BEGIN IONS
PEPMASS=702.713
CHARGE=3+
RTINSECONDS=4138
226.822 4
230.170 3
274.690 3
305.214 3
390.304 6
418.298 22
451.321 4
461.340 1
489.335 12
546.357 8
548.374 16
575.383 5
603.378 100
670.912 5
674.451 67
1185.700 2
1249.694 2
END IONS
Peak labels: 274.690 -> y2++; 305.214 -> cleaved tag; 451.321 -> y1; 548.374 -> y2
First choice: GGDTVTLNETDLTQIPK[+304.2071]
Confidence in the match: toss-up
Could also be: none in contention
Neutral mass: 2105.117 Da

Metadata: The digestion used trypsin. The peptides were measured on Orbitrap Fusion Lumos.